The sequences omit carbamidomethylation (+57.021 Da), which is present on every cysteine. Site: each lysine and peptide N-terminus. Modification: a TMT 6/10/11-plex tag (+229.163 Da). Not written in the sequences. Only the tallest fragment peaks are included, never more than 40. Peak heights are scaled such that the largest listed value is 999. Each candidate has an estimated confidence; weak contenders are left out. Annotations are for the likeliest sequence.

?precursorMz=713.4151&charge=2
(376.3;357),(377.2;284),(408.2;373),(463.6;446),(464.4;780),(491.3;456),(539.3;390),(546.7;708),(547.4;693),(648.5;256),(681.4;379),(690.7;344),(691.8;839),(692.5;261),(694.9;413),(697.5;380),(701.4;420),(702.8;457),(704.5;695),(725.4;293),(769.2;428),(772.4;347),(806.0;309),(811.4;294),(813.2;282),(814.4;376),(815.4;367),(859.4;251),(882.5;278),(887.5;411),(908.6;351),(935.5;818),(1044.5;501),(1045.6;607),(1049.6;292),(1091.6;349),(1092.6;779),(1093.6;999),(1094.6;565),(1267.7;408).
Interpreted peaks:
935.5  y5
704.5  precursor-18^2+
491.3  b2
701.4  b4
887.5  b5
539.3  y2
376.3  y1
725.4  y3
1049.6  y6
377.2  b1
859.4  a5
Putative peptide: FNPLWYK (98%)
PTMs: only the fixed ones
Formula: C66[13C]8H106N12[15N]2O14
Precursor error: -4.6 ppm
Bonds covered: 5 of 6
Taxon: Rattus norvegicus
Precursor neutral mass: 1424.816 Da

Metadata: Sample source (organism): Rattus norvegicus. Recorded for this sample: strain: Han Wistar (RjHan:WI); time: 12 weeks on diet; diet: CDAA and CSAA animals mixed in one TMT plex. Peptides were generated by digestion with trypsin. Which instrument and fragmentation? Orbitrap Fusion Lumos and CID. MS2 resolution: low (0.5 m/z tolerance).